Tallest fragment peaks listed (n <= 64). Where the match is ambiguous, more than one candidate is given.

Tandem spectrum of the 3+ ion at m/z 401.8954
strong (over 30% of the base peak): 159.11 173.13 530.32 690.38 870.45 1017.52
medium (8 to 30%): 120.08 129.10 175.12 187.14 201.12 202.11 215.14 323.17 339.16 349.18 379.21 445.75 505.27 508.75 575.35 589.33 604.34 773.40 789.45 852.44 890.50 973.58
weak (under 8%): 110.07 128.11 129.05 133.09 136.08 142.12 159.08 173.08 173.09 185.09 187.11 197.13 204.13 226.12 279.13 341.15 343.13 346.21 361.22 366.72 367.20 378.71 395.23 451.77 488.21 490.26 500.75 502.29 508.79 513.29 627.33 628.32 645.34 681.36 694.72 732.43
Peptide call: ETAGLKVGVSSR
P(correct): 90%
Monoisotopic mass: 1202.6619 Da; Precursor mass error: +2.0 ppm; Bonds covered: 8 of 11; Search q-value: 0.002; Neutral mass: 1202.664 Da; Order not fixed by the main ion series: E1-T2, G4-L5
Peak identities:
y1: 175.12
b4-H2O: 341.15
y3: 349.18
y7++: 366.72
b8++: 378.71
y9++: 451.77
y5: 505.27
y6: 604.34
y7: 732.43
y10: 973.58
Likely co-fragmented peptide: TVITVDTKAAGK (3+), giving b2 201.12, y2 204.13, y4 346.21, y6 575.35, y7 690.38, y8 789.45

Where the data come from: Species: Homo sapiens. Recorded for this sample: material: primary tumor tissue (colon); clinical group: colorectal adenocarcinoma; extract: HLA class I peptides (W6/32 immunoprecipitation). The experiment did not involve protease digestion of the sample. Acquisition was done on Orbitrap Ascend.